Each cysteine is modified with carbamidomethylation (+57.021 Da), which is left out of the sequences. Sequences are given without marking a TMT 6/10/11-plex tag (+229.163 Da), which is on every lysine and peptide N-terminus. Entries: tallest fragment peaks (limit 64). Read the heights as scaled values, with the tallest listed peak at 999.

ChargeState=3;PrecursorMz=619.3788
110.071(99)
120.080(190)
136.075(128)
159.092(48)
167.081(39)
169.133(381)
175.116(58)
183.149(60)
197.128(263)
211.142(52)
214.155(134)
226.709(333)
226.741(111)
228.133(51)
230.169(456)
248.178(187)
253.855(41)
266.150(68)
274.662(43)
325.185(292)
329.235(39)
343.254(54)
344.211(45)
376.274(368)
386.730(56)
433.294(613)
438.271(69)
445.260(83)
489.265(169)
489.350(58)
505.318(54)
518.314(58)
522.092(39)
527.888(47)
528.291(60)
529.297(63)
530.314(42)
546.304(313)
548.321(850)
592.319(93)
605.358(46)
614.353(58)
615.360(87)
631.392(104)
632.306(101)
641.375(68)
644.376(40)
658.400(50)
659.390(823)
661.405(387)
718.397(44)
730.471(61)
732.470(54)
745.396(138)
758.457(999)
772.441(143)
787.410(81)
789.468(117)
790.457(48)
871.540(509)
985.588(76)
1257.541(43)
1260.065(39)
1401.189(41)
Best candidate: NTTIVLPVQIN[Deamidated]GK
Conf.: near certain
Elemental formula: C78[13C]8H148N18[15N]2O24
Theoretical neutral mass: 1855.1184 Da
Precursor error: -2.1 ppm
Explained intensity: 73%
Bonds covered: 11 of 12
Observed mass: 1855.115 Da
Peak labels:
* 376.274 = y1
* 433.294 = y2
* 548.321 = y3
* 274.662 = y3(2+)
* 661.405 = y4
* 789.468 = y5
* 985.588 = y7
* 344.211 = b1
* 445.260 = b2
* 546.304 = b3
* 659.390 = b4
* 758.457 = b5
* 871.540 = b6
* 530.314 = y3-H2O
* 266.150 = y3-NH3(2+)
* 644.376 = y4-NH3
* 772.441 = y5-NH3
* 528.291 = b3-H2O
* 641.375 = b4-H2O
* 518.314 = a3
* 631.392 = a4
* 730.471 = a5
* 169.133 = internal PV-CO
* 183.149 = internal LP-CO
* 197.128 = internal PV
* 211.142 = internal LP
* 228.133 = internal VQ
* 325.185 = internal PVQ
* 438.271 = internal LPVQ
* 230.169 = whole tag
* 790.457 = y5 isotope

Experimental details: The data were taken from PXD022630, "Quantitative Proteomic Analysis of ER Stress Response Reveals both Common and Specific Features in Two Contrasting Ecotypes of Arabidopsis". The biological source of the sample is Arabidopsis thaliana. Experimental condition: material: whole seedlings. Proteins were cut into peptides with trypsin. The fragmentation method was HCD, and the measurements were made on Q Exactive.